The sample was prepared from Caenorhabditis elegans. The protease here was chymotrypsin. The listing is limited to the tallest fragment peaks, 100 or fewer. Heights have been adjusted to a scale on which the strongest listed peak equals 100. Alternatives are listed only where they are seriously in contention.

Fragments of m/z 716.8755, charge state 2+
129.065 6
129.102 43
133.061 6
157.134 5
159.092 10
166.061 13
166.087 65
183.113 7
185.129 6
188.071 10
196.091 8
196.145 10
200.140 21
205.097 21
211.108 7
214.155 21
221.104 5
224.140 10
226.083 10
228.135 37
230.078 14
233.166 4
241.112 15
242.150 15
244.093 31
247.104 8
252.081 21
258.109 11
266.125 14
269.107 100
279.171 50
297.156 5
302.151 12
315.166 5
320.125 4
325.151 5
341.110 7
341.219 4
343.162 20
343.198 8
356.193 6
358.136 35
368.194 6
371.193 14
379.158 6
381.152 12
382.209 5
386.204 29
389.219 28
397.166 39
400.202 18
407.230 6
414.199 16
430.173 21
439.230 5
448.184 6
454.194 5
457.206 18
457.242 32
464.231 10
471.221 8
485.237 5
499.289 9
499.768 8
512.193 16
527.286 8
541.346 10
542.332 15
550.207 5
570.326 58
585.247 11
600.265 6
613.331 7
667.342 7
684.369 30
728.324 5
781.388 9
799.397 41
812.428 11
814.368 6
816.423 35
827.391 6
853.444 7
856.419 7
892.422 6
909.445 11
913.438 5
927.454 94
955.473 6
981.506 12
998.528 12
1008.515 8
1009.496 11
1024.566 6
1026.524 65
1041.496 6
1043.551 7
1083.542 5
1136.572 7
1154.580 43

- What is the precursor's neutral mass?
  1431.736 Da = 2 × (m/z − 1.00728).

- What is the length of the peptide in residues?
  Length: 13 residues.

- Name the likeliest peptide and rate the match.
  AKADAINDQVQLF
Estimated confidence: very strong, 98%

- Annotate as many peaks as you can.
  y1 (166.087), b2-17 (183.113), b2 (200.140), internal-ADA (258.109), y2 (279.171), internal-KAD (315.166), internal-VQL (341.219), internal-IND (343.162), internal-QVQ (356.193), internal-NDQ (358.136), b4-18 (368.194), internal-ADAI (371.193), b4 (386.204), y3-18 (389.219), b8^2 (400.202), y3 (407.230), internal-DAIN (414.199), b5-18 (439.230), internal-NDQV (457.206), b5 (457.242), b9^2 (464.231), internal-INDQ (471.221), a6 (542.332), b6 (570.326), b7-17 (667.342), b7 (684.369), b8-18 (781.388), b8 (799.397), b9-18 (909.445), b9 (927.454), a10 (998.528), b10-18 (1008.515), b10-17 (1009.496), b10 (1026.524), b11-18 (1136.572), b11 (1154.580)

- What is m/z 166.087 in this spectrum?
  m/z 166.087, ion y1, the last residue (F), charge 1+.